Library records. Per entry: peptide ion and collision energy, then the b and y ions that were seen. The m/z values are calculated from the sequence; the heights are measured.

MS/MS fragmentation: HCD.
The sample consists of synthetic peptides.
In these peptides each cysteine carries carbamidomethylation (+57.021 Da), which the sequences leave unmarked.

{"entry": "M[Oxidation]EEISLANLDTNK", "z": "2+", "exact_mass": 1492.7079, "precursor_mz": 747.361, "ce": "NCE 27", "peak_list": [[147.113, 3, "y1"], [261.156, 7, "y2"], [277.085, 67, "b2"], [362.203, 14, "y3"], [406.128, 95, "b3"], [477.230, 18, "y4"], [519.212, 32, "b4"], [544.801, 1, "y10²⁺"], [590.314, 10, "y5"], [606.244, 10, "b5"], [704.357, 28, "y6"], [719.328, 4, "b6"], [775.394, 49, "y7"], [790.365, 4, "b7"], [888.479, 27, "y8"], [904.408, 2, "b8"], [975.511, 100, "y9"], [1017.492, 4, "b9"], [1088.595, 43, "y10"], [1132.519, 1, "b10"], [1217.637, 26, "y11"], [1233.567, 1, "b11"], [1346.680, 4, "y12"]]}

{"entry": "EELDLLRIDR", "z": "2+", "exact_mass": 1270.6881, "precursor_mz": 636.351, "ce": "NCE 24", "peak_list": [[175.119, 84, "y1"], [259.092, 9, "b2"], [290.146, 4, "y2"], [336.711, 1, "y5²⁺"], [372.177, 2, "b3"], [393.253, 100, "y6²⁺"], [403.230, 5, "y3"], [450.767, 5, "y7²⁺"], [487.203, 4, "b4"], [507.309, 63, "y8²⁺"], [559.331, 1, "y4"], [571.830, 38, "y9²⁺"], [600.288, 2, "b5"], [672.415, 1, "y5"], [713.372, 1, "b6"], [785.499, 3, "y6"], [869.473, 3, "b7"], [900.526, 1, "y7"], [982.557, 2, "b8"], [1097.584, 54, "b9"]]}

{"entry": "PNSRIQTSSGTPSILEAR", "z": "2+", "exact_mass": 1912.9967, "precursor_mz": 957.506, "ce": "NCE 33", "peak_list": [[175.119, 56, "y1"], [212.103, 20, "b2"], [246.156, 100, "y2"], [299.135, 5, "b3"], [375.199, 6, "y3"], [455.236, 28, "b4"], [488.283, 8, "y4"], [565.283, 8, "b11²⁺"], [568.320, 6, "b5"], [601.367, 2, "y5"], [613.810, 3, "b12²⁺"], [657.326, 14, "b13²⁺"], [696.379, 8, "b6"], [713.868, 4, "b14²⁺"], [770.410, 4, "b15²⁺"], [785.452, 31, "y7"], [797.426, 6, "b7"], [808.442, 4, "y15²⁺"], [834.931, 3, "b16²⁺"], [851.958, 17, "y16²⁺"], [870.450, 5, "b17²⁺"], [884.458, 7, "b8"], [886.499, 4, "y8"], [908.979, 7, "y17²⁺"], [943.521, 19, "y9"], [1028.512, 6, "b10"], [1030.553, 16, "y10"], [1117.585, 17, "y11"], [1129.560, 30, "b11"], [1218.632, 27, "y12"], [1313.644, 7, "b13"], [1346.691, 28, "y13"], [1426.729, 9, "b14"], [1459.775, 23, "y14"], [1539.812, 6, "b15"], [1668.855, 37, "b16"], [1739.892, 13, "b17"]]}

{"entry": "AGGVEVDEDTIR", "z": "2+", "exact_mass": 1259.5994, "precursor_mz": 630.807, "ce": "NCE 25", "peak_list": [[129.066, 2, "b2"], [175.119, 5, "y1"], [186.087, 14, "b3"], [285.156, 35, "b4"], [288.203, 3, "y2"], [374.677, 1, "y6²⁺"], [389.251, 6, "y3"], [414.198, 25, "b5"], [424.211, 1, "y7²⁺"], [488.733, 5, "y8²⁺"], [504.278, 8, "y4"], [513.267, 13, "b6"], [538.267, 6, "y9²⁺"], [566.778, 4, "y10²⁺"], [595.288, 4, "y11²⁺"], [628.294, 3, "b7"], [633.320, 15, "y5"], [748.347, 73, "y6"], [757.336, 1, "b8"], [847.416, 66, "y7"], [872.363, 1, "b9"], [973.411, 1, "b10"], [976.458, 100, "y8"], [1075.527, 5, "y9"], [1086.495, 1, "b11"], [1132.548, 3, "y10"], [1189.570, 1, "y11"]]}

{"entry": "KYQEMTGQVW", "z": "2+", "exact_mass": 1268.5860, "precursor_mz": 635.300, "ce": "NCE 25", "peak_list": [[205.097, 98, "y1"], [292.166, 4, "b2"], [304.166, 44, "y2"], [391.181, 1, "b6²⁺"], [419.692, 3, "b7²⁺"], [420.224, 8, "b3"], [432.224, 1, "y3"], [483.721, 6, "b8²⁺"], [489.246, 2, "y4"], [533.255, 7, "b9²⁺"], [549.267, 6, "b4"], [590.293, 3, "y5"], [680.307, 14, "b5"], [721.334, 1, "y6"], [781.355, 17, "b6"], [838.376, 8, "b7"], [850.376, 1, "y7"], [966.435, 84, "b8"], [1065.503, 100, "b9"]]}

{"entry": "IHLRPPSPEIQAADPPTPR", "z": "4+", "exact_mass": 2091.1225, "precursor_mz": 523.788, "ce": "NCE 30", "peak_list": [[175.119, 4, "y1"], [235.640, 6, "y4²⁺"], [251.150, 17, "b2"], [272.172, 2, "y2"], [284.166, 75, "y5²⁺"], [341.680, 3, "y6²⁺"], [364.234, 5, "b3"], [373.219, 3, "y3"], [423.575, 5, "b11³⁺"], [447.254, 3, "b12³⁺"], [449.767, 3, "b8²⁺"], [470.272, 51, "y4"], [509.276, 2, "b14³⁺"], [514.288, 43, "b9²⁺"], [520.335, 7, "b4"], [567.325, 100, "y5"], [570.830, 57, "b10²⁺"], [634.859, 56, "b11²⁺"], [670.378, 35, "b12²⁺"], [682.352, 9, "y6"], [705.896, 5, "b13²⁺"], [753.389, 3, "y7"], [763.410, 12, "b14²⁺"], [801.473, 3, "b7"], [824.426, 3, "y8"], [898.526, 11, "b8"], [1027.568, 7, "b9"], [1140.652, 6, "b10"]]}

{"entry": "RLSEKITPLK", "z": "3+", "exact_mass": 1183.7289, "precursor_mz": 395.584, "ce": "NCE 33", "peak_list": [[147.113, 99, "y1"], [260.197, 34, "y2"], [270.192, 20, "b2"], [357.250, 89, "y3"], [364.227, 27, "b6²⁺"], [414.751, 32, "b7²⁺"], [458.297, 77, "y4"], [463.277, 9, "b8²⁺"], [486.267, 95, "b4"], [571.381, 21, "y5"], [614.362, 100, "b5"], [727.446, 12, "b6"], [828.494, 10, "b7"]]}

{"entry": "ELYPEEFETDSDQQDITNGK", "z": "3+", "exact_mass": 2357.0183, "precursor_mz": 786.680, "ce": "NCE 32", "peak_list": [[147.113, 12, "y1"], [204.134, 39, "y2"], [243.134, 95, "b2"], [318.177, 56, "y3"], [419.225, 100, "y4"], [532.309, 34, "y5"], [647.336, 60, "y6"], [775.394, 39, "y7"], [903.453, 16, "y8"], [1018.480, 14, "y9"], [1105.512, 19, "y10"]]}

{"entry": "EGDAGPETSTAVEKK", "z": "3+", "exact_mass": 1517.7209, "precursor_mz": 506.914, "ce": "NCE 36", "peak_list": [[138.108, 1, "y2²⁺"], [147.113, 43, "y1"], [187.071, 33, "b2"], [252.163, 5, "y4²⁺"], [275.208, 95, "y2"], [287.682, 5, "y5²⁺"], [302.098, 10, "b3"], [338.205, 7, "y6²⁺"], [373.135, 2, "b4"], [381.721, 6, "y7²⁺"], [404.250, 52, "y3"], [430.157, 11, "b5"], [432.245, 12, "y8²⁺"], [496.767, 6, "y9²⁺"], [503.319, 48, "y4"], [545.293, 100, "y10²⁺"], [573.804, 67, "y11²⁺"], [574.356, 43, "y5"], [609.322, 10, "y12²⁺"], [656.252, 3, "b7"], [666.836, 1, "y13²⁺"], [675.404, 53, "y6"], [695.346, 2, "y14²⁺"], [757.300, 2, "b8"], [762.436, 73, "y7"], [863.483, 100, "y8"], [992.526, 51, "y9"], [1089.579, 6, "y10"], [1146.600, 3, "y11"]]}

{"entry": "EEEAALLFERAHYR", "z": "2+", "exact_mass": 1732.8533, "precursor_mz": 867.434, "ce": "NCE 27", "peak_list": [[175.119, 68, "y1"], [338.182, 11, "y2"], [475.241, 14, "y3"], [530.209, 20, "b5"], [546.278, 28, "y4"], [546.291, 28, "y8²⁺"], [638.352, 11, "y10²⁺"], [643.293, 21, "b6"], [673.870, 99, "y11²⁺"], [698.846, 11, "b12²⁺"], [702.379, 44, "y5"], [738.391, 100, "y12²⁺"], [756.377, 10, "b7"], [802.913, 76, "y13²⁺"], [978.490, 11, "y7"], [1259.627, 18, "b11"], [1396.686, 14, "b12"], [1559.749, 47, "b13"]]}

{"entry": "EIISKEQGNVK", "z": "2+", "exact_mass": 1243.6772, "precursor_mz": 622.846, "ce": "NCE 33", "peak_list": [[147.113, 23, "y1"], [243.134, 67, "b2"], [246.181, 7, "y2"], [356.218, 7, "b3"], [360.224, 2, "y3"], [401.725, 13, "y7²⁺"], [417.246, 15, "y4"], [443.250, 3, "b4"], [445.241, 32, "y8²⁺"], [501.783, 58, "y9²⁺"], [545.304, 17, "y5"], [558.325, 13, "y10²⁺"], [674.347, 43, "y6"], [700.388, 4, "b6"], [802.442, 29, "y7"], [828.446, 3, "b7"], [889.474, 100, "y8"], [999.511, 4, "b9"], [1002.558, 62, "y9"], [1098.579, 4, "b10"]]}

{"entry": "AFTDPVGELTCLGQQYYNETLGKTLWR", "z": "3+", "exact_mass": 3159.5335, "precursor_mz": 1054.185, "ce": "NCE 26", "peak_list": [[175.119, 8, "y1"], [219.113, 59, "b2"], [320.160, 17, "b3"], [361.198, 4, "y2"], [435.187, 31, "b4"], [474.282, 4, "y3"], [487.793, 3, "y8²⁺"], [532.240, 11, "b5"], [552.314, 3, "y9²⁺"], [575.330, 9, "y4"], [609.336, 4, "y10²⁺"], [631.309, 22, "b6"], [688.330, 8, "b7"], [690.867, 4, "y11²⁺"], [703.425, 3, "y5"], [760.446, 10, "y6"], [772.399, 6, "y12²⁺"], [817.373, 16, "b8"], [836.428, 8, "y13²⁺"], [873.531, 3, "y7"], [900.457, 3, "y14²⁺"], [928.968, 30, "y15²⁺"], [930.457, 11, "b9"], [974.578, 5, "y8"], [985.510, 16, "y16²⁺"], [1031.504, 6, "b10"], [1065.526, 22, "y17²⁺"], [1103.621, 4, "y9"], [1116.049, 50, "y18²⁺"], [1172.591, 40, "y19²⁺"], [1217.664, 8, "y10"], [1237.113, 17, "y20²⁺"], [1265.623, 76, "y21²⁺"], [1315.158, 11, "y22²⁺"], [1363.684, 100, "y23²⁺"], [1380.727, 5, "y11"], [1421.197, 21, "y24²⁺"], [1471.721, 22, "y25²⁺"], [1543.790, 4, "y12"]]}

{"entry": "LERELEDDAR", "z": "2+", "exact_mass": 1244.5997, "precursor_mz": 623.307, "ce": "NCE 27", "peak_list": [[175.119, 11, "y1"], [246.156, 100, "y2"], [361.183, 28, "y3"], [502.244, 10, "y8²⁺"], [885.431, 16, "b7"], [1000.458, 88, "b8"], [1071.495, 12, "b9"]]}